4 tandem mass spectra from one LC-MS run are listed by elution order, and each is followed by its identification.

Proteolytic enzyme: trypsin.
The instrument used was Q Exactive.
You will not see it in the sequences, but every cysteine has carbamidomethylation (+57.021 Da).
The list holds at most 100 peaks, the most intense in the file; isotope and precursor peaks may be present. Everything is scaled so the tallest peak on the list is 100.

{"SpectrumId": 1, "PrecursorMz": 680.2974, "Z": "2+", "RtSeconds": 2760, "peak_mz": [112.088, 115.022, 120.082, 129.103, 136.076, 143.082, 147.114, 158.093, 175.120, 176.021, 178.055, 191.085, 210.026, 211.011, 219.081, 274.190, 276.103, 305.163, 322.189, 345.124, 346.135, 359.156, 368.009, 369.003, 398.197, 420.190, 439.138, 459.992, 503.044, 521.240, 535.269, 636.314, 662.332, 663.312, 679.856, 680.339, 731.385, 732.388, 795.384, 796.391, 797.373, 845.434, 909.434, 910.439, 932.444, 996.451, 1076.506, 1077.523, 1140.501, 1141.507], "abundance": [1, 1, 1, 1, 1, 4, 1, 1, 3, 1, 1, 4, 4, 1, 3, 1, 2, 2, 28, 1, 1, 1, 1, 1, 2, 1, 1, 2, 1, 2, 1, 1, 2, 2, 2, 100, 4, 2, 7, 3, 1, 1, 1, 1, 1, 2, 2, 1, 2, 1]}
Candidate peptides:
* SMGSSNPYNM(ox)VR isolated at M+1 | very strong
Chemical formula: C54H87N17O20S2
Stretches of unproven order: S1-M2, P7-Y8, N9-M10
Annotated peaks: 112.088 [immonium R-17], 136.076 [immonium Y], 158.093 [y1-17], 175.120 [y1], 191.085 [a2], 219.081 [b2], 274.190 [y2], 276.103 [b3], 345.124 [b4-18], 346.135 [internal-GSSN], 398.197 [y6^2], 535.269 [y4], 731.385 [y6-64], 732.388 [y6-64 iso1], 795.384 [y6], 796.391 [y6 iso1], 845.434 [y7-64], 909.434 [y7], 910.439 [y7 iso1], 996.451 [y8], 1140.501 [y10], 1141.507 [y10 iso1]

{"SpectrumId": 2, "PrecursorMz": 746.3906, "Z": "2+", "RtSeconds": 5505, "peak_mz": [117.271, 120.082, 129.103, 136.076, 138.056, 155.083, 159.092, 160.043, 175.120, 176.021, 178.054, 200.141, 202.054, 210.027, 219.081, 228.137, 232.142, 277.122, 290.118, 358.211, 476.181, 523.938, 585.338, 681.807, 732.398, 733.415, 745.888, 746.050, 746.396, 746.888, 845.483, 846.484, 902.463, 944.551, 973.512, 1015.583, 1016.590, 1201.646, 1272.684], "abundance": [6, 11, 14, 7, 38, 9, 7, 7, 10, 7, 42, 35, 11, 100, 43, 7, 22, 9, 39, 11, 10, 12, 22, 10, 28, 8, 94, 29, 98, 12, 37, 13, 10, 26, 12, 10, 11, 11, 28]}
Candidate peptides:
* AM(ox)AADAVLFGAVGGPK isolated at M+1 | very strong
Chemical formula: C66H107N17O20S
Stretches of unproven order: A1-M2, A4-D5, G10-V12, G13-K16
Annotated peaks: 120.082 [immonium F], 129.103 [y1-18], 219.081 [b2], 290.118 [b3], 358.211 [y4], 476.181 [b5], 585.338 [y7], 732.398 [y8], 745.888 [prec^2], 746.396 [prec^2 iso1], 845.483 [y9], 846.484 [y9 iso1], 944.551 [y10], 1015.583 [y11], 1016.590 [y11 iso1], 1201.646 [y13], 1272.684 [y14]

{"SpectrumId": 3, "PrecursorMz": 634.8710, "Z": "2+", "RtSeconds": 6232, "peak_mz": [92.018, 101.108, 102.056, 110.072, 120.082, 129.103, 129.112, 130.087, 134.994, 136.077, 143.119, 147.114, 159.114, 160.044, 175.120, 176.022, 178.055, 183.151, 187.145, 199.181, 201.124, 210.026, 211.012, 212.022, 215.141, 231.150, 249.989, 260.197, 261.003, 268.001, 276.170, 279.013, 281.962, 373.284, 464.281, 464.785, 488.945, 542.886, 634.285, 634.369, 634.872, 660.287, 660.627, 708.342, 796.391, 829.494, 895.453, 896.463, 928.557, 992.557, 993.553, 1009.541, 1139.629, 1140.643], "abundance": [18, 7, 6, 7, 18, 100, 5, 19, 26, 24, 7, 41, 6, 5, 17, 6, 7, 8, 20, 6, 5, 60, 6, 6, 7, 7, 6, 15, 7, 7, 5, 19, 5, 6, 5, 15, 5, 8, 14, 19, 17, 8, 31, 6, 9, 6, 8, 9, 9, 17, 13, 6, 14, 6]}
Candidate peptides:
* KFYEEVVLLK isolated at M+1 | very strong
Chemical formula: C62H98N12O16
Stretches of unproven order: E4-V6
Annotated peaks: 101.108 [a1], 102.056 [immonium E], 120.082 [immonium F], 129.103 [y1-18], 130.087 [y1-17], 136.077 [immonium Y], 147.114 [y1], 260.197 [y2], 276.170 [b2], 373.284 [y3], 634.369 [prec^2], 634.872 [prec^2 iso1], 796.391 [b6], 829.494 [y7], 895.453 [b7], 896.463 [b7 iso1], 992.557 [y8], 993.553 [y8 iso1], 1139.629 [y9]

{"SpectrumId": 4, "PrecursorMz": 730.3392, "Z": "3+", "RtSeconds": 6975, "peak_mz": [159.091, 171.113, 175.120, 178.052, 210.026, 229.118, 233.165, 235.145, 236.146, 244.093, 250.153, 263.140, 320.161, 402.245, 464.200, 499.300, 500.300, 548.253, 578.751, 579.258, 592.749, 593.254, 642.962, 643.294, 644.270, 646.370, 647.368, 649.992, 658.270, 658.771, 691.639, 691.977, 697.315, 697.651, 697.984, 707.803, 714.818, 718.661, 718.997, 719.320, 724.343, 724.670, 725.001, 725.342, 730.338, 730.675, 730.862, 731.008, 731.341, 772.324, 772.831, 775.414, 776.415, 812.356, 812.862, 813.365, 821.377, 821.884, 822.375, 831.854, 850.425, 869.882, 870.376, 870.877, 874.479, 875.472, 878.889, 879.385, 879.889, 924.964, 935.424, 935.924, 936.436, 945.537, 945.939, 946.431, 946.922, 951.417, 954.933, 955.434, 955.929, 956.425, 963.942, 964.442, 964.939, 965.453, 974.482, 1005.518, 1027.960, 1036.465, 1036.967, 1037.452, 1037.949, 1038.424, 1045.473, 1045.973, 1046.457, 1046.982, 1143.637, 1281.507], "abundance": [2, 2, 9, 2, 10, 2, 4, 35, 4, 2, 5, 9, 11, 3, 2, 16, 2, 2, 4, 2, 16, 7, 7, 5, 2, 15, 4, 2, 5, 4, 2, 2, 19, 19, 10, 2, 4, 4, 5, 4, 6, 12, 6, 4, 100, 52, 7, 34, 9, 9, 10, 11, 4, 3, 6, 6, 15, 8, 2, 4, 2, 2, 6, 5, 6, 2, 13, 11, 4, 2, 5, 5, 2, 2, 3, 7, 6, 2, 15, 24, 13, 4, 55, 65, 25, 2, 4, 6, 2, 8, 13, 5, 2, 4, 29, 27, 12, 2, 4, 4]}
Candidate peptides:
* VYGLDNVQAGEMVEFPGGIR with a calcium ion in place of two protons (+37.947 Da) (unlocalised) | strong
Annotated peaks: 171.113 [internal-GL], 175.120 [y1], 229.118 [internal-LD], 235.145 [a2], 236.146 [a2 iso1], 250.153 [y5^2], 263.140 [b2], 320.161 [b3], 402.245 [y4], 499.300 [y5], 500.300 [y5 iso1], 642.962 [y18^3], 643.294 [y18^3 iso1], 646.370 [y6], 647.368 [y6 iso1], 697.315 [y19^3], 697.651 [y19^3 iso1], 697.984 [y19^3 iso2], 714.818 [y13^2], 724.343 [prec-18^3], 724.670 [prec-17^3], 725.001 [prec-17^3 iso1], 725.342 [prec-17^3 iso2], 730.338 [prec^3], 730.675 [prec^3 iso1], 731.008 [prec^3 iso2], 731.341 [prec^3 iso3], 775.414 [y7], 776.415 [y7 iso1], 812.862 [y15-17^2], 813.365 [y15-17^2 iso1], 821.377 [y15^2], 821.884 [y15^2 iso1], 869.882 [y16-18^2], 870.376 [y16-17^2], 870.877 [y16-17^2 iso1], 874.479 [y8], 878.889 [y16^2], 879.385 [y16^2 iso1], 879.889 [y16^2 iso2], 935.424 [y17^2], 935.924 [y17^2 iso1], 954.933 [y18-18^2], 955.434 [y18-17^2], 955.929 [y18-17^2 iso1], 956.425 [y18-17^2 iso2], 963.942 [y18^2], 964.442 [y18^2 iso1], 964.939 [y18^2 iso2], 1005.518 [y9], 1036.465 [y19-18^2], 1036.967 [y19-17^2], 1045.473 [y19^2], 1045.973 [y19^2 iso1]